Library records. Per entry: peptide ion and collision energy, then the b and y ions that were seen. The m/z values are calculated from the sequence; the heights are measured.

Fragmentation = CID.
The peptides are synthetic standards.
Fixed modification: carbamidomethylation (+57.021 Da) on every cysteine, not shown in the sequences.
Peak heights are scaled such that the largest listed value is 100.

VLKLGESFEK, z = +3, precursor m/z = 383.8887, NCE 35
213.160 [5] "b2" | 255.632 [2] "y4++" | 320.705 [2] "b6++" | 405.206 [1] "y7++" | 423.224 [2] "y3" |
469.253 [78] "y8++" | 510.256 [4] "y4" | 511.360 [2] "b5" | 525.795 [100] "y9++" | 809.404 [4] "y7"

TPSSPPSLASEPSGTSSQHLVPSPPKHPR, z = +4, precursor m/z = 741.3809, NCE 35
272.172 [1] "y2" | 366.219 [3] "y6++" | 373.172 [3] "b4" | 409.231 [1] "y3" | 409.735 [2] "y7++" |
422.247 [2] "y11+++" | 458.262 [6] "y8++" | 470.225 [2] "b5" | 507.796 [2] "y9++" | 522.955 [2] "y14+++" |
537.326 [2] "y4" | 556.637 [2] "y15+++" | 564.338 [2] "y10++" | 567.277 [2] "b6" | 632.867 [4] "y11++" |
634.378 [3] "y5" | 637.006 [87] "y18+++" | 654.309 [5] "b7" | 680.020 [8] "y19+++" | 696.897 [6] "y12++" |
709.031 [21] "y20+++" | 731.431 [3] "y6" | 732.710 [16] "y21+++" | 767.393 [6] "b8" | 770.405 [2] "y22+++" |
783.929 [8] "y14++" | 818.463 [2] "y7" | 831.766 [7] "y24+++" | 834.452 [4] "y15++" | 838.430 [11] "b9" |
862.963 [11] "y16++" | 864.117 [46] "y25+++" | 893.128 [5] "y26+++" | 897.784 [3] "b27+++" | 906.479 [11] "y17++" |
915.516 [8] "y8" | 918.424 [3] "b19++" | 922.139 [6] "y27+++" | 925.463 [6] "b10" | 930.135 [3] "b28+++" |
954.490 [2] "y28+++" | 955.006 [100] "y18++" | 974.966 [2] "b20++" | 1014.584 [2] "y9" | 1019.527 [5] "y19++" |
1024.500 [4] "b21++" | 1054.505 [15] "b11" | 1063.043 [4] "y20++" | 1073.027 [1] "b22++" | 1098.561 [2] "y21++" |
1116.543 [1] "b23++"

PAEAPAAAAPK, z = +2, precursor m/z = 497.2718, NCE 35
169.097 [22] "b2" | 244.166 [11] "y2" | 298.140 [27] "b3" | 313.187 [3] "y7++" | 315.203 [5] "y3" |
369.177 [48] "b4" | 386.240 [3] "y4" | 448.745 [1] "y10++" | 457.277 [3] "y5" | 466.230 [2] "b5" |
528.314 [3] "y6" | 537.267 [1] "b6" | 608.304 [2] "b7" | 625.367 [100] "y7" | 679.341 [4] "b8" |
696.404 [38] "y8" | 750.378 [11] "b9" | 825.446 [65] "y9" | 896.484 [20] "y10"

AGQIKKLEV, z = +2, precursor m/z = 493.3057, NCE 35
244.658 [2] "y4++" | 247.129 [4] "y2" | 257.124 [47] "b3" | 360.213 [6] "y3" | 370.208 [39] "b4" |
429.276 [24] "y7++" | 434.766 [100] "b8++" | 457.787 [49] "y8++" | 488.308 [6] "y4" | 498.303 [4] "b5" |
616.403 [51] "y5" | 626.398 [18] "b6" | 729.487 [35] "y6" | 739.482 [33] "b7" | 868.525 [6] "b8"

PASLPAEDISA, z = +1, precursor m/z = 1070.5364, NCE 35
369.213 [2] "b4" | 466.266 [5] "b5" | 534.241 [2] "y5" | 537.303 [3] "b6" | 605.278 [1] "y6" |
666.346 [16] "b7" | 702.330 [100] "y7" | 781.373 [49] "b8" | 815.415 [18] "y8" | 894.457 [66] "b9" |
902.447 [6] "y9" | 973.484 [2] "y10" | 981.489 [69] "b10"

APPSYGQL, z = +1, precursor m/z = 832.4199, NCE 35
266.150 [1] "b3" | 353.182 [4] "b4" | 480.245 [6] "y4" | 516.245 [31] "b5" | 567.277 [3] "y5" |
573.267 [19] "b6" | 664.330 [79] "y6" | 701.325 [100] "b7" | 761.383 [51] "y7"

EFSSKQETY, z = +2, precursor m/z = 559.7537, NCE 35
182.081 [100] "y1" | 277.118 [16] "b2" | 283.129 [72] "y2" | 364.150 [8] "b3" | 412.171 [16] "y3" |
418.693 [20] "b7++" | 421.698 [68] "y7++" | 451.182 [52] "b4" | 469.217 [76] "b8++" | 495.232 [16] "y8++" |
540.230 [32] "y4" | 579.277 [8] "b5" | 668.325 [28] "y5" | 755.357 [28] "y6" | 836.378 [16] "b7" |
842.389 [52] "y7" | 937.426 [48] "b8"

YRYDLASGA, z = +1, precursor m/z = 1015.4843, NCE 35
320.172 [9] "b2" | 418.230 [6] "y5" | 483.235 [4] "b3" | 598.262 [100] "b4" | 696.320 [2] "y7" |
711.346 [13] "b5" | 782.383 [14] "b6" | 852.421 [8] "y8" | 869.415 [8] "b7" | 926.437 [18] "b8"

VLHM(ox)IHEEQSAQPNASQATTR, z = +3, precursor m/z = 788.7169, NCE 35
276.167 [1] "y2" | 377.214 [2] "y3" | 448.251 [4] "y4" | 473.241 [14] "y9++" | 537.270 [3] "y10++" |
567.274 [5] "b9++" | 576.310 [2] "y5" | 610.338 [1] "b5" | 610.790 [6] "b10++" | 616.305 [2] "y12++" |
646.309 [12] "b11++" | 663.342 [7] "y6" | 680.334 [2] "y13++" | 710.338 [100] "b12++" | 734.379 [6] "y7" |
744.856 [5] "y14++" | 747.397 [2] "b6" | 758.864 [4] "b13++" | 815.886 [2] "b14++" | 848.422 [4] "y8" |
851.404 [5] "b15++" | 876.440 [1] "b7" | 945.475 [70] "y9" | 958.950 [3] "b17++" | 994.468 [2] "b18++" |
1005.482 [2] "b8" | 1007.966 [2] "y18++" | 1044.992 [3] "b19++" | 1073.533 [7] "y10" | 1076.495 [2] "y19++" |
1133.541 [2] "b9" | 1144.571 [1] "y11" | 1231.603 [2] "y12" | 1291.610 [5] "b11" | 1419.669 [10] "b12"

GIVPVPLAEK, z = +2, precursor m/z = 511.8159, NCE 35
171.113 [7] "b2" | 270.181 [33] "b3" | 377.229 [30] "y7++" | 426.763 [36] "y8++" | 466.302 [1] "b5" |
557.329 [3] "y5" | 753.451 [100] "y7" | 852.519 [4] "y8"

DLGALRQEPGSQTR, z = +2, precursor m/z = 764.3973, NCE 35
586.313 [1] "y10++" | 626.362 [2] "b6" | 645.331 [29] "y6" | 650.342 [2] "y12++" | 706.884 [100] "y13++" |
754.421 [2] "b7" | 774.374 [2] "y7" | 883.463 [22] "b8" | 902.433 [5] "y8" | 1252.628 [1] "b12" |
1353.676 [1] "b13"